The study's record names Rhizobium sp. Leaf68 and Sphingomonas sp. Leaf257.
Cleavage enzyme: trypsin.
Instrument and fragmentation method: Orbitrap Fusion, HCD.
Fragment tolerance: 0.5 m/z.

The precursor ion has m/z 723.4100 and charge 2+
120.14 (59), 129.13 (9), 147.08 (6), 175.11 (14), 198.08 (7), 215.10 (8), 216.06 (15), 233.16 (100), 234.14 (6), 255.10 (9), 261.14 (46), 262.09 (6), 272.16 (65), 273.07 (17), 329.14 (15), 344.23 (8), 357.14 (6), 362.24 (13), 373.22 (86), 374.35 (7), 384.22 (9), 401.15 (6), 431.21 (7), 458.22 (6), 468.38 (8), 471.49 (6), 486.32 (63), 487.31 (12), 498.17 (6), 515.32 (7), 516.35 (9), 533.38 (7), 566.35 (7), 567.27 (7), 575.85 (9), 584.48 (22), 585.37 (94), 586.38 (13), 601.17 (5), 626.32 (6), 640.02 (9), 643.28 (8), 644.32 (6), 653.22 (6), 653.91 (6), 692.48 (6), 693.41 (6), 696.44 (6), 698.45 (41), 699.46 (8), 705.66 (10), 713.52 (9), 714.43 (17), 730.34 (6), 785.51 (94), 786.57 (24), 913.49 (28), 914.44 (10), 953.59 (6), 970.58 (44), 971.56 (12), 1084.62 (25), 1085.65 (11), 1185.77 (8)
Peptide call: FLTNGQSIVLTPR
Reliability: 99%
Could also be: none in contention
Chemical formula: C65H108N18O19
Theoretical neutral mass: 1444.8038 Da
Error: +1.1 ppm
Intensity explained: 78%
Backbone bonds with an ion: 11 of 12
Peak identities: 175.11 is y(1), 233.16 is a(2), 255.10 is y(2)-NH3, 261.14 is b(2), 272.16 is y(2), 344.23 is b(3)-H2O, 362.24 is b(3), 373.22 is y(3), 374.35 is y(3) 13C, 384.22 is y(7)-H2O²⁺, 458.22 is b(4)-H2O, 468.38 is y(4)-H2O, 486.32 is y(4), 487.31 is y(4) 13C, 515.32 is b(5)-H2O, 516.35 is b(5)-NH3, 533.38 is b(5), 567.27 is y(5)-H2O, 584.48 is y(11)-H2O²⁺, 585.37 is y(5), 586.38 is y(5) 13C, 643.28 is b(6)-H2O, 698.45 is y(6), 699.46 is y(6) 13C, 714.43 is precursor-H2O²⁺, 730.34 is b(7)-H2O, 785.51 is y(7), 786.57 is y(7) 13C, 913.49 is y(8), 914.44 is y(8) 13C, 953.59 is y(9)-NH3, 970.58 is y(9), 971.56 is y(9) 13C, 1084.62 is y(10), 1085.65 is y(10) 13C, 1185.77 is y(11)